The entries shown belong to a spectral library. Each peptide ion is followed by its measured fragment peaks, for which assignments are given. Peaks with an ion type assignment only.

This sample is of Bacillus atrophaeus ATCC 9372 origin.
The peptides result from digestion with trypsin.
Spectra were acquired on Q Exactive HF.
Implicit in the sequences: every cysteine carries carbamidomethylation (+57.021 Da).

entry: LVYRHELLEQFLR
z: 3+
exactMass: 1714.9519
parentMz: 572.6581
mass: [136.0757, 752.4044, 120.0807, 185.1646, 692.3771, 175.1186, 805.4507, 399.7161, 802.4391, 563.3343, 801.9355, 911.5019, 213.1596, 456.2576]
rel: [100, 92, 80, 70, 64, 57, 43, 38, 29, 27, 26, 18, 17, 17]
annotation: ["Imm-Y", "y11(2+)", "Imm-F", "a2", "y5", "y1", "y6", "b6(2+)", "y12(2+) iso1", "y4", "y12(2+)", "b7", "b2", "b7(2+)"]
Match probability: 99%